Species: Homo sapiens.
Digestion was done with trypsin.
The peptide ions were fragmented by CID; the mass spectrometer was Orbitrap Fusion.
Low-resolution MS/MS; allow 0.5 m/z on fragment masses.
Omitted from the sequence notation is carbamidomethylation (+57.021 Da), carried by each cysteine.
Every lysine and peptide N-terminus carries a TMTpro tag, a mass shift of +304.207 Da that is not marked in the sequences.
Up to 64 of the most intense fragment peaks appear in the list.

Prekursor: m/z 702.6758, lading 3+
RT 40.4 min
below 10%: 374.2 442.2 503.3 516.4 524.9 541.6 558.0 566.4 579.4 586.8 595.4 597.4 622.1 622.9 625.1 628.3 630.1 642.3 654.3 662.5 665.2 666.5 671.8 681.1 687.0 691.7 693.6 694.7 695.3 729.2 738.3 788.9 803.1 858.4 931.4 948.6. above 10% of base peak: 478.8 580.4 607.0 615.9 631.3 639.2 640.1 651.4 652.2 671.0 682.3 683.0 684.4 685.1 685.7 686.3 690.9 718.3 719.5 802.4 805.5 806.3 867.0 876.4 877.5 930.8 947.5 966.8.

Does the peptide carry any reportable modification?
No, nothing to report.

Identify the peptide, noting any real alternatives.
HAETSSGGQAASSQEQAR
ID confidence: 0.99

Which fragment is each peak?
m/z 374.2: y3
m/z 442.2: b1
m/z 503.3: y4
m/z 580.4: b9++
m/z 595.4: y12++
m/z 607.0: b10-H2O++
m/z 615.9: b10++
m/z 631.3: y5
m/z 651.4: b11++
m/z 682.3: y14++
m/z 718.3: y6
m/z 802.4: b14++ or a5
m/z 805.5: y7
m/z 806.3: y7 isotope
m/z 867.0: b15++
m/z 876.4: y8
m/z 877.5: y8 isotope
m/z 931.4: b16++
m/z 947.5: y9
m/z 948.6: y9 isotope
m/z 966.8: b17++

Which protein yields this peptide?
Filaggrin (FLG, P20930), residues 1657 to 1674.